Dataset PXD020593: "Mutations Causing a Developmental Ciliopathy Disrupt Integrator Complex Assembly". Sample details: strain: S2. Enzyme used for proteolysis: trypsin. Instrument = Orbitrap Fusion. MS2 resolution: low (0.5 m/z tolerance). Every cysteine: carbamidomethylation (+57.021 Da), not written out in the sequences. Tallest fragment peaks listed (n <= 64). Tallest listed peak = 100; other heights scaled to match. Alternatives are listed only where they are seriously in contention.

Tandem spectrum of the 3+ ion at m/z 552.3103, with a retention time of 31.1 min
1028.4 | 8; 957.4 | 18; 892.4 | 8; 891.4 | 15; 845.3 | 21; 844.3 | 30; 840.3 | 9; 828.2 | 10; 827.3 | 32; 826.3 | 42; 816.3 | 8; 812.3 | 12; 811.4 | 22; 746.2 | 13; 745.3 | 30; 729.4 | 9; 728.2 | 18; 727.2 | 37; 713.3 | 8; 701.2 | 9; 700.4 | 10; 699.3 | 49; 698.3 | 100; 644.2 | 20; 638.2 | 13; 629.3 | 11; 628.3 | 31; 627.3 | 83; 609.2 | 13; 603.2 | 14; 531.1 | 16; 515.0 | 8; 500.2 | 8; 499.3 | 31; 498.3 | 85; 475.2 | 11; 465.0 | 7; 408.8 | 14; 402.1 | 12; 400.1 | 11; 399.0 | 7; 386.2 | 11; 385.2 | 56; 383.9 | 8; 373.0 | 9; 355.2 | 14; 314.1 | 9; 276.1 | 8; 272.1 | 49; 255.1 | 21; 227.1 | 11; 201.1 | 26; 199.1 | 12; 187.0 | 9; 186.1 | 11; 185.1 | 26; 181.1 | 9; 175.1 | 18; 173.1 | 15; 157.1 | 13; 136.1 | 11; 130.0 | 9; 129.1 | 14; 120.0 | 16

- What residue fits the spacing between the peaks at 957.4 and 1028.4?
  It works out to 71.0, which fits alanine (A) (residue mass 71.0).

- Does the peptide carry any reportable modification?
  No, nothing to report.

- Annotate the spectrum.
  y(1) +R = 175.1 | y(2) +P = 272.1 | y(3) +L = 385.2 | y(4) +L = 498.3 | y(5) +E = 627.3 | y(6) +A = 698.3 | y(7) +L = 811.4 | b(3) +TYH = 402.1 | b(4) +E = 531.1 | b(5) +L = 644.2 | b(6) +T = 745.3 | b(6)²⁺ = 373.0 | b(7) +V = 844.3 | b(8) +L = 957.4 | b(9) +A = 1028.4 | b(9)²⁺ = 515.0 | y(2)-NH3 = 255.1 | y(5)-H2O = 609.2 | b(6)-H2O = 727.2 | b(7)-H2O = 826.3 | immonium Y = 136.1 | y(3) M+1 = 386.2 | y(4) M+1 = 499.3 | y(5) M+1 = 628.3 | y(6) M+1 = 699.3 | b(6)-H2O M+1 = 728.2 | b(6) M+1 = 746.2 | y(7) M+1 = 812.3

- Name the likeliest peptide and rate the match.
  TYHELTVLAELLPR
Confidence in the match: 0.99